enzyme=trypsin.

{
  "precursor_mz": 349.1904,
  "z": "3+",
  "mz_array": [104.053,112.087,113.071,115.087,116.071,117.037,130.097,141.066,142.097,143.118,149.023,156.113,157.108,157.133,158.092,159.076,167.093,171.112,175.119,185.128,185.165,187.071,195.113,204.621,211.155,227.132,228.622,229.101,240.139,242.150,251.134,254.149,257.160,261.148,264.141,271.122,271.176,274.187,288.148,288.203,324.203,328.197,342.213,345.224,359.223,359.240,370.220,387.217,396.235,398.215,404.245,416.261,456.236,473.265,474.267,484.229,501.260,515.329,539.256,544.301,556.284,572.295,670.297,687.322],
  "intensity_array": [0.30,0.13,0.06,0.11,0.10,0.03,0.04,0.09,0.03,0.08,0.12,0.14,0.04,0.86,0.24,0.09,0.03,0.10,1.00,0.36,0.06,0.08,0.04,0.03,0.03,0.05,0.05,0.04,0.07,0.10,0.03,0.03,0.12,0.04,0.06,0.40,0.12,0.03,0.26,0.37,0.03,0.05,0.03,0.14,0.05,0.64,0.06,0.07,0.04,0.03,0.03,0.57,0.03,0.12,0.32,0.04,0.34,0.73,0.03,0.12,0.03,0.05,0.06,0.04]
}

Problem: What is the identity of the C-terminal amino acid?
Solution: R, arginine.

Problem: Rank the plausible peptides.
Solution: {"MRVNADALR": "99%"}

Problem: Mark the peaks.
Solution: 104.053 is immonium M, 112.087 is immonium R-17, 157.108 is y1-18, 157.133 is internal AL-28, 158.092 is y1-17, 159.076 is internal AD-28, 175.119 is y1, 185.128 is internal AL, 187.071 is internal AD, 251.134 is b4(2+), 271.122 is b2-17, 271.176 is y2-17, 288.148 is b2, 288.203 is y2, 342.213 is y3-17, 359.223 is a3, 359.240 is y3, 370.220 is internal RVN, 387.217 is b3, 473.265 is a4, 474.267 is y4, 484.229 is b4-17, 501.260 is b4, 544.301 is a5, 572.295 is b5, 670.297 is b6-17, 687.322 is b6

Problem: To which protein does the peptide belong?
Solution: Apolipoprotein A-I (Apoa1, P04639), residues 171 to 179.

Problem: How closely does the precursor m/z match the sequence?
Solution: The calculated m/z equals 349.1906; accordingly, the error equals -0.5 ppm.

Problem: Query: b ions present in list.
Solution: b2, b3, b4, b5 and b6.